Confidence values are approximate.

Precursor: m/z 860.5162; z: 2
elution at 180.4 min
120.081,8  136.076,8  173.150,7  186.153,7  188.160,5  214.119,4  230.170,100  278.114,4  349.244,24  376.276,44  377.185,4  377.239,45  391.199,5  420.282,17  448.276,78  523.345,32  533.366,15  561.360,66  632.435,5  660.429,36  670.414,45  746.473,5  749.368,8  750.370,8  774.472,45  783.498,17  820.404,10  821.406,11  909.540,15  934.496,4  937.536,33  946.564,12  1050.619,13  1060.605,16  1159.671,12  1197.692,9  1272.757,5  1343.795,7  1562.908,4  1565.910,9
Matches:
1) [+229.1629]-FALVNYIFFK[+229.1629]	99%
Chemical formula: C82[13C]8H132N14[15N]2O17 | Theoretical neutral mass: 1719.0165 Da | Mass error: +0.8 ppm | Explained intensity: 91% | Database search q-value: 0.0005 | From protein: Alpha-1-antitrypsin (SERPINA1, P01009) | Protein's organism: Homo sapiens | Neutral mass: 1719.018 Da | Specificity: one end was not made by the enzyme
Peaks accounted for:
230.170,intact tag
448.276,b2
561.360,b3
377.239,b1
670.414,y3
774.472,b5
376.276,y1
660.429,b4
937.536,b6
523.345,y2
349.244,a1
420.282,a2
783.498,y4
1060.605,y6
533.366,a3
909.540,a6
1050.619,b7
946.564,y5
1159.671,y7
1197.692,b8
136.076,imm Y
120.081,imm F
1343.795,y9
632.435,a4
1272.757,y8
746.473,a5
391.199,int NYI
377.185,int VNY
214.119,int VN
278.114,int NY

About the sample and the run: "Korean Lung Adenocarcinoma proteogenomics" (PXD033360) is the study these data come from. The biological source of the sample is Homo sapiens. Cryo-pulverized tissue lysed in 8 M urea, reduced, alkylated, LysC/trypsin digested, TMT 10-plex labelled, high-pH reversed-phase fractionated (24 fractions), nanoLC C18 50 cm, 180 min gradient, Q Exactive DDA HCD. Cleavage enzyme: trypsin. Instrument: Q Exactive, HCD.